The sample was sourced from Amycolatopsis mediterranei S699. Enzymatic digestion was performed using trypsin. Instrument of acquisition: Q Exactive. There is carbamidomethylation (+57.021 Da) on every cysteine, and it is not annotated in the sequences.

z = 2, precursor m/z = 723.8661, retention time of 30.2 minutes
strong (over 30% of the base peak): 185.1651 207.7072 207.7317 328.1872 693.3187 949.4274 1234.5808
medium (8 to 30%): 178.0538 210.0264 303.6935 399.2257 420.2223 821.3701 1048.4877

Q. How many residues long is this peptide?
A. The peptide is 14 residues long.

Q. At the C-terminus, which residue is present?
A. Arginine (R)

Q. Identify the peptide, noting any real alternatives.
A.
* VLDAVQQSADSGTR (99%)

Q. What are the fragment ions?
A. y_4 at 420.2223 | y_7 at 693.3187 | y_8 at 821.3701 | y_9 at 949.4274 | y_10 at 1048.4877 | y_12 at 1234.5808 | b_3 at 328.1872 | b_4 at 399.2257 | a_2 at 185.1651

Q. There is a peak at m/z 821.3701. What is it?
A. Ion: y_8. m/z: 821.3701. Corresponds to the last 8 residues (QSADSGTR), charge 1+.

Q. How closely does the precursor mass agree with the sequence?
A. The calculated m/z comes out at 723.8628, for an error of +4.6 ppm.

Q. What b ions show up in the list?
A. b3 and b4.